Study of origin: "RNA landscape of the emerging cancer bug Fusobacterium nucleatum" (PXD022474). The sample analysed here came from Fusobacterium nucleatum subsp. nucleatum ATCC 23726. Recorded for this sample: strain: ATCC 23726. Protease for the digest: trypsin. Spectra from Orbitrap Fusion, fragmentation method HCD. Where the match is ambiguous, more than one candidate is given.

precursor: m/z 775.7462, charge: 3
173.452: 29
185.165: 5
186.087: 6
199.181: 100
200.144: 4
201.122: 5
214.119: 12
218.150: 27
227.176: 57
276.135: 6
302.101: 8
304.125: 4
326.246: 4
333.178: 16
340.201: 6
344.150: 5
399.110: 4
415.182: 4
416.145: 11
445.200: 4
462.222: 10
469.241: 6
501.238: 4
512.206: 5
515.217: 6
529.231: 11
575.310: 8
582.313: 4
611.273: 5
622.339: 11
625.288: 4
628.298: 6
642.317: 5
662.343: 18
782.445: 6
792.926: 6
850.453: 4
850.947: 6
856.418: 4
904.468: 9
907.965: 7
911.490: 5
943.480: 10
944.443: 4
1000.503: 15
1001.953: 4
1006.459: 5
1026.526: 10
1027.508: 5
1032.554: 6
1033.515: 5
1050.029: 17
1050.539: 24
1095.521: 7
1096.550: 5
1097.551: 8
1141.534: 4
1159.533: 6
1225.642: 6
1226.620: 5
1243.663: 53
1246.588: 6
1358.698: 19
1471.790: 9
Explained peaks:
- y2+, 218.150
- y3+, 333.178
- y4+, 462.222
- y5+, 575.310
- y6+, 662.343
- y8+, 904.468
- y9+, 1032.554
- y11+, 1243.663
- y11++, 622.339
- y12+, 1358.698
- y13+, 1471.790
- y14++, 792.926
- y15++, 850.453
- y16++, 907.965
- y17++, 943.480
- y18++, 1000.503
- y19++, 1050.029
- b2+, 227.176
- b3+, 326.246
- y2-NH3+, 201.122
- y4-NH3+, 445.200
- y11-H2O+, 1225.642
- y11-NH3+, 1226.620
- y20-H2O++, 1097.551
- a2+, 199.181
- internal NA, 186.087
- internal VN, 214.119
- internal ADD, 302.101
- internal PNK, 340.201
- internal DDL, 344.150
- internal NADD, 416.145
- internal PNKE, 469.241
- y15++ 13C, 850.947
- y19++ 13C, 1050.539
Likeliest peptide: IIVNADDLLDPNKEISLEDAK
Match confidence: 99%
Elemental formula: C101H169N25O37; Backbone bonds with an ion: 16 of 20; Protein match: Transcription termination/antitermination protein NusA (nusA, D5RDJ3); Precursor neutral mass: 2324.217 Da; Residues the ladder does not order: P11-N12, E14-I15, A20-K21